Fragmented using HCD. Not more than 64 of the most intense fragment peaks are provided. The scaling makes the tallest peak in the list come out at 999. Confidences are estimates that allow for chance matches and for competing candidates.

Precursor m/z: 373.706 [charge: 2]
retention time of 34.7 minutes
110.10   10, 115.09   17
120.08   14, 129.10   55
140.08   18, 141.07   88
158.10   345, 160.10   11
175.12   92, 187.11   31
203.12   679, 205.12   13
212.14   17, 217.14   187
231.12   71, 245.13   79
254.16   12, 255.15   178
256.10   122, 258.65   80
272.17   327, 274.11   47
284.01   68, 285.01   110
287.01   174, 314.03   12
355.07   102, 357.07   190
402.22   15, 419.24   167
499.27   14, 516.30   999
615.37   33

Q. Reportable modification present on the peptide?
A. No modification to report.

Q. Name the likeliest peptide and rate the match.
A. {"MVPFPR": "99%"}

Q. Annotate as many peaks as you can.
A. 120.08 imm(F), 175.12 y1, 203.12 a2, 217.14 PF-28 internal, 231.12 b2, 245.13 PF internal, 254.16 y2-18, 255.15 y2-17, 258.65 y4(2+), 272.17 y2, 402.22 y3-17, 419.24 y3, 499.27 y4-17, 516.30 y4, 615.37 y5